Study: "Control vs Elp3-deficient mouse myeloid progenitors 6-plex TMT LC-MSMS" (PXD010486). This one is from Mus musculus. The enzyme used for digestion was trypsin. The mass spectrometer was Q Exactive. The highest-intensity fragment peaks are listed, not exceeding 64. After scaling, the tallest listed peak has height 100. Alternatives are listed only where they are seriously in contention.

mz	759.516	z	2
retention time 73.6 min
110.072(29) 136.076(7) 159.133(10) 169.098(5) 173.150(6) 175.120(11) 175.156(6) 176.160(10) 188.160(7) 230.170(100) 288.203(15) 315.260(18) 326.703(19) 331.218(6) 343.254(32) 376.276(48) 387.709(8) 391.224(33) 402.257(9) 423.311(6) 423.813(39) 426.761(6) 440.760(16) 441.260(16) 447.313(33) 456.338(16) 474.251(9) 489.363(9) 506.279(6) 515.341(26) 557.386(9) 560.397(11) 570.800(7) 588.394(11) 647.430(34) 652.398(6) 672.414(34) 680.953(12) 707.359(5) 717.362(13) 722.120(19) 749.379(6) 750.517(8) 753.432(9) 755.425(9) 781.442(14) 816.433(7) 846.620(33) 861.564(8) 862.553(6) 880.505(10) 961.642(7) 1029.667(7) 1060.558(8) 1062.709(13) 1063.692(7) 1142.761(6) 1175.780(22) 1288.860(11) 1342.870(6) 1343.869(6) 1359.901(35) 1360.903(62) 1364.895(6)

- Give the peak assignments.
  y1 = 376.28 | y2 = 489.36 | y3 = 846.62 | y4 = 961.64 | y5 = 1062.71 | y6 = 1175.78 | y6 2+ = 588.39 | b1 = 343.25 | b2 = 456.34 | b3 = 557.39 | b4 = 672.41 | b5 = 1029.67 | b5 2+ = 515.34 | b6 = 1142.76 | a1 = 315.26 | parent-H2O 2+ = 750.52 | intact tag = 230.17

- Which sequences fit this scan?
  (tmt)-ILTDK(tmt)LK(tmt) 98%

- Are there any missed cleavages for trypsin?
  1 found, after K5.